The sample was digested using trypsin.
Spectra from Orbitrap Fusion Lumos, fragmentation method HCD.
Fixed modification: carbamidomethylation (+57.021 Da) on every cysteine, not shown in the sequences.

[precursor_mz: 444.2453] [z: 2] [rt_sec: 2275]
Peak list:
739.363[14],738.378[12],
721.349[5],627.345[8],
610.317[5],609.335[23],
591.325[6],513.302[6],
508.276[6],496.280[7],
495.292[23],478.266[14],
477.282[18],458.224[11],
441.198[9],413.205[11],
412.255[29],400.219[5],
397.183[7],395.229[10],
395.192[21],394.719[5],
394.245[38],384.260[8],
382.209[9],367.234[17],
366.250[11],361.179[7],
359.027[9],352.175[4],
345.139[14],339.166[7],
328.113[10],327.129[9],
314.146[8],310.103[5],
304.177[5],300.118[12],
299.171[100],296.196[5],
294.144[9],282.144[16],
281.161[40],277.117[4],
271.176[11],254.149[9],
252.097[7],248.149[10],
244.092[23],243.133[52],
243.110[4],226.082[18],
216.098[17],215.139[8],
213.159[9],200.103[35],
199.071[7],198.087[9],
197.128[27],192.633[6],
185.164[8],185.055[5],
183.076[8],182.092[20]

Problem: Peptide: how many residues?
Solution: 8 residues in total.

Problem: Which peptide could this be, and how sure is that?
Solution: QAVITNEL
Certainty: 0.98
Other contenders: n/a

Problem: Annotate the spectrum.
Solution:
b3: 299.171
y2-H2O: 243.133
b3-H2O: 281.161
b4-H2O: 394.245
b2: 200.103
b4: 412.255
int(IT-H2O): 197.128
b5-H2O: 495.292
b6-H2O: 609.335
int(NE): 244.092
b2-H2O: 182.092
int(NE-H2O): 226.082
int(TN): 216.098
b3-NH3: 282.144
b7-NH3: 739.363
int(TNE): 345.139
b7-H2O: 738.378
y4-H2O: 458.224
a3: 271.176
b4-NH3: 395.229
int(VI): 213.159
int(TNE-H2O): 327.129
int(TN-H2O): 198.087
int(IT): 215.139
int(VI-CO): 185.164
b2-NH3: 183.076
b6: 627.345
a4: 384.260
b5-NH3: 496.280
b5: 513.302
b6-NH3: 610.317